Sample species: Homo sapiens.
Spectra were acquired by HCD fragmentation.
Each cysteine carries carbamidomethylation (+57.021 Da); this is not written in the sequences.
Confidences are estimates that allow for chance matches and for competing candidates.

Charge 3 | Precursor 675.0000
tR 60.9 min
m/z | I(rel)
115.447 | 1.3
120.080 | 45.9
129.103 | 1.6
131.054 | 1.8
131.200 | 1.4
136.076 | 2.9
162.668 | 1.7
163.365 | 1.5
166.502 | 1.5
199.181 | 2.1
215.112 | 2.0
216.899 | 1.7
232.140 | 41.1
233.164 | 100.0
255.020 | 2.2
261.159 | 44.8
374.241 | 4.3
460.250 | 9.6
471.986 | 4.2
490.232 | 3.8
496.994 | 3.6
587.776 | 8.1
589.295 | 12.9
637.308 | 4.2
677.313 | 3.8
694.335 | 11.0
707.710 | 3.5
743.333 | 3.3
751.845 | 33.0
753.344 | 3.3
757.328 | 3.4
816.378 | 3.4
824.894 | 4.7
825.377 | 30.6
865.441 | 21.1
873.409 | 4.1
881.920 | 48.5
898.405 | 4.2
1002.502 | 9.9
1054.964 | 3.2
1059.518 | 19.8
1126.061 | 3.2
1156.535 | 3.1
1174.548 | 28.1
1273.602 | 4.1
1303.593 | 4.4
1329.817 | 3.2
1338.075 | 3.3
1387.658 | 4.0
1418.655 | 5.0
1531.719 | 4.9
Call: FILFN(deam)NVDGHLYELDGR - 98%
Modifications: deamidation on N5
Formula: C93H135N23O28
Cleavages seen: 12 of 16
Protein: Ubiquitin carboxyl-terminal hydrolase isozyme L1 (UCHL1, P09936)
Observed mass: 2021.978 Da
Assigned peaks: 232.140 -> y2, 460.250 -> y4, 589.295 -> y5, 865.441 -> y7, 1002.502 -> y8, 1059.518 -> y9, 1174.548 -> y10, 587.776 -> y10^2+, 1273.602 -> y11, 637.308 -> y11^2+, 1387.658 -> y12, 694.335 -> y12^2+, 751.845 -> y13^2+, 825.377 -> y14^2+, 881.920 -> y15^2+, 261.159 -> b2, 374.241 -> b3, 215.112 -> y2-NH3, 1156.535 -> y10-H2O, 743.333 -> y13-NH3^2+, 816.378 -> y14-H2O^2+, 873.409 -> y15-NH3^2+, 233.164 -> a2, 490.232 -> int(LFN(deam)N), 120.080 -> imm. F, 136.076 -> imm. Y